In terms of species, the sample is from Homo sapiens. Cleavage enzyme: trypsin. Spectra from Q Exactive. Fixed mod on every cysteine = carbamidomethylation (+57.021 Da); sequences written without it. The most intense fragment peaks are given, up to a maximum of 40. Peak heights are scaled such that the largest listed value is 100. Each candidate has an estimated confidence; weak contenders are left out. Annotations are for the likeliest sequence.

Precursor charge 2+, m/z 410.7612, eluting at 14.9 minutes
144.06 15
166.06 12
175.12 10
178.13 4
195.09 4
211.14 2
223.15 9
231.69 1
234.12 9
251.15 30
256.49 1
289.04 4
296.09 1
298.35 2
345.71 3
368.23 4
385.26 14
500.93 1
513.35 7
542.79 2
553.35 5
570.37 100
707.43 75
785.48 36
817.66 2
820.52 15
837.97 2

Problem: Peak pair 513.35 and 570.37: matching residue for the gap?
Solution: Here the gap is 57.02, a match for glycine (G) with its residue mass of 57.02.

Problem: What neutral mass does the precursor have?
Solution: Multiplying (m/z − 1.00728) by 2 gives a neutral mass of 819.508 Da.

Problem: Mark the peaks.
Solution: y(1) at 175.12, internal HG at 195.09, internal PI at 211.14, a(2) at 223.15, b(2) at 251.15, y(6)-NH3++ at 345.71, y(3)-NH3 at 368.23, y(3) at 385.26, y(4) at 513.35, y(5)-NH3 at 553.35, y(5) at 570.37, y(6) at 707.43, precursor at 820.52

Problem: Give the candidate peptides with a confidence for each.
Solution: LHGKPIR
Match probability: 0.99